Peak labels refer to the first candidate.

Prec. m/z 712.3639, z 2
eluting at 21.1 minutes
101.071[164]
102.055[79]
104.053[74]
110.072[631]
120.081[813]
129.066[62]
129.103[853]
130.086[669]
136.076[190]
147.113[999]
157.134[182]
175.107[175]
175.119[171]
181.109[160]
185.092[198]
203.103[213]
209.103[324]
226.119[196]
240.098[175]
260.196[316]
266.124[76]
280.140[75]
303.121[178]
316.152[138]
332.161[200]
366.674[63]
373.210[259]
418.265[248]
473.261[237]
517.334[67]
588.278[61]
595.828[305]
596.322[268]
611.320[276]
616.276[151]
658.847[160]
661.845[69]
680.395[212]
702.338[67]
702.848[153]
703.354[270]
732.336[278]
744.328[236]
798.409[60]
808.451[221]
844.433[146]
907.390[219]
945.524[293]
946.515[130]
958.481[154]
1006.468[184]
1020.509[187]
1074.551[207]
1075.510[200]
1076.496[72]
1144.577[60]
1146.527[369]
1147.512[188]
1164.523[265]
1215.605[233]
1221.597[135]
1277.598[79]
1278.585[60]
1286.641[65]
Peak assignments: y1 at 147.113 | y2 at 260.196 | y4 at 418.265 | y5 at 517.334 | y6 at 680.395 | y7 at 808.451 | y8 at 945.524 | y8^2 at 473.261 | y9 at 1074.551 | y10^2 at 611.320 | y11^2 at 661.845 | b2 at 203.103 | b5 at 616.276 | b6 at 744.328 | b7 at 907.390 | b8 at 1006.468 | b10 at 1164.523 | b11 at 1277.598 | y1-H2O at 129.103 | y1-NH3 at 130.086 | b2-H2O at 185.092 | b3-H2O at 332.161 | b10-H2O at 1146.527 | b10-NH3 at 1147.512 | a2 at 175.107 | a5 at 588.278 | precursor-H2O^2 at 703.354 | internal HQ at 266.124 | Q immonium at 101.071 | E immonium at 102.055 | H immonium at 110.072 | F immonium at 120.081 | Y immonium at 136.076
Best match: TTFEHQYVSAIK (0.99)
Modifications: none
Molecular formula: C65H98N16O20
Calculated mass: 1422.7143 Da
Precursor mass error: -0.8 ppm
Matched intensity: 66%
Bond coverage: 10 of 11
Protein match: Guanine nucleotide-binding protein subunit alpha-11 (GNA11, P29992)
Species: Homo sapiens
Neutral mass: 1422.713 Da

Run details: In terms of species, the sample is from Homo sapiens. Sample conditions: run type: fraction series; strain: Hep3B; material: cells; health: hepatocellular carcinoma; method: Q Exactive, data-dependent LC-MS/MS; fraction: fraction 3. The method of fragmentation was HCD.